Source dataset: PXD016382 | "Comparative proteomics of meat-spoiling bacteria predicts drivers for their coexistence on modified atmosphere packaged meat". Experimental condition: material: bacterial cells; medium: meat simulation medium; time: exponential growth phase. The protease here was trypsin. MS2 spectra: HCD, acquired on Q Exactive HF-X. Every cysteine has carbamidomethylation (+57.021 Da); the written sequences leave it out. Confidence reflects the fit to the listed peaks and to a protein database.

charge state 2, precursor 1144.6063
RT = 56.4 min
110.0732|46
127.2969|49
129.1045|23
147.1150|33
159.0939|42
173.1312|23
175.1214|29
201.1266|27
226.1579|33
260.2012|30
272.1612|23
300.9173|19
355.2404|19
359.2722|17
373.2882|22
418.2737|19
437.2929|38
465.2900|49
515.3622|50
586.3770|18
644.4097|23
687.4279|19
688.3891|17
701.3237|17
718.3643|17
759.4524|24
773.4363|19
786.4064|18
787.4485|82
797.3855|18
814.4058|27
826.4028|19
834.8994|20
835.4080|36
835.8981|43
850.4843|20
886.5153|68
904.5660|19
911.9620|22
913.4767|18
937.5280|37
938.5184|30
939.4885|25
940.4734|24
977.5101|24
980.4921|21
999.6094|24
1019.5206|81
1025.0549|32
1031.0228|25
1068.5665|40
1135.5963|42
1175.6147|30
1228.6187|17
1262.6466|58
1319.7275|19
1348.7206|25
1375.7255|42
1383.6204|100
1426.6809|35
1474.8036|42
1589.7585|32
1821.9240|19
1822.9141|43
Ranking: {"VLNDSDGIVISGVPSEVTMEVK": "fairly high, 90%"}
Monoisotopic mass: 2287.1617 Da | Intensity explained: 23% | Bonds covered: 7 of 21 | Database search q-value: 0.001 | Measured neutral mass: 2287.198 Da
Peak annotations:
y1-H2O: 129.10
y1: 147.12
b7: 701.32
a8: 786.41
b8-NH3: 797.39
b8: 814.41
b9: 913.48
y9: 1019.52
precursor-H2O++: 1135.60
y11: 1175.61
y12: 1262.65
b14-H2O: 1348.72
y13: 1375.73
y14: 1474.80